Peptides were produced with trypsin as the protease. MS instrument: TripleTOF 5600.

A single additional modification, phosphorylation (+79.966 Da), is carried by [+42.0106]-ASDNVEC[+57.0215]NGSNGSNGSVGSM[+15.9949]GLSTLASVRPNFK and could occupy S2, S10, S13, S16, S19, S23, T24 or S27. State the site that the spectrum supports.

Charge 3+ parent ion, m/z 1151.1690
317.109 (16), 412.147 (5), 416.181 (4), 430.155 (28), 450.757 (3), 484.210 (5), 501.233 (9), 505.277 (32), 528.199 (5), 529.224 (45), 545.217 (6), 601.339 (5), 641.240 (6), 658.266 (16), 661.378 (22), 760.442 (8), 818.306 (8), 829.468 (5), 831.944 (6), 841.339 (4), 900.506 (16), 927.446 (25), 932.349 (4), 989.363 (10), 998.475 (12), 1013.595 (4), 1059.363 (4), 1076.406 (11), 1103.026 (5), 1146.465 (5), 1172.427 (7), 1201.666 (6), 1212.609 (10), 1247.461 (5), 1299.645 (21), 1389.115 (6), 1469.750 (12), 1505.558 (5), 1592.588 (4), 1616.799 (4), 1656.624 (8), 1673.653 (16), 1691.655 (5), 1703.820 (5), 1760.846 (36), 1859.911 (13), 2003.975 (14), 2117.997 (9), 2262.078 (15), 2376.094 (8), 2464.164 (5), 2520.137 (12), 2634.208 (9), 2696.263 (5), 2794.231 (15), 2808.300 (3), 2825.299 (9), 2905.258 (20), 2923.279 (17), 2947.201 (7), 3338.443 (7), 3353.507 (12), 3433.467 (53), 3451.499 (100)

The modification resides on S27; written in full, [+42.0106]-ASDNVEC[+57.0215]NGSNGSNGSVGSM[+15.9949]GLSTLAS[+79.9663]VRPNFK. Evidence: y7 at 927.446 and y8 at 998.475. Fits S27. Does not fit T24. Ion(s) y7 at 927.446, y8 at 998.475 and y10 at 1212.609: match for S27, no match for S23. Take y7 at 927.446, y8 at 998.475 and y11 at 1299.645: this evidence fits S27 and not S19.

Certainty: 0.99
Interpreted peaks:
- internal-SDN, 317.109
- b4-H2O, 412.147
- b4, 430.155
- y8-H3PO4^2, 450.757
- a5, 501.233
- y4, 505.277
- b5, 529.224
- y11-H3PO4^2, 601.339
- b6-NH3, 641.240
- b6, 658.266
- y5, 661.378
- y6, 760.442
- b7, 818.306
- y7-H3PO4, 829.468
- y16-H3PO4^2, 831.944
- y8-H3PO4, 900.506
- y7, 927.446
- b8, 932.349
- b9, 989.363
- y8, 998.475
- y9-H3PO4, 1013.595
- b10-NH3, 1059.363
- b10, 1076.406
- y21^2, 1103.026
- b11-H2O, 1172.427
- y11-H3PO4, 1201.666
- y10, 1212.609
- b12, 1247.461
- y11, 1299.645
- y27-NH3^2, 1389.115
- y13, 1469.750
- b15, 1505.558
- b16, 1592.588
- y14, 1616.799
- b17-H2O, 1673.653
- b17, 1691.655
- y15, 1703.820
- y16, 1760.846
- y17, 1859.911
- y19, 2003.975
- y20, 2117.997
- y22, 2262.078
- y23, 2376.094
- y25, 2520.137
- y26, 2634.208
- y27-H3PO4, 2696.263
- y27, 2794.231
- y28-H3PO4, 2825.299
- y28-H2O, 2905.258
- y28, 2923.279
- b29, 2947.201
- y32, 3338.443
- precursor, 3451.499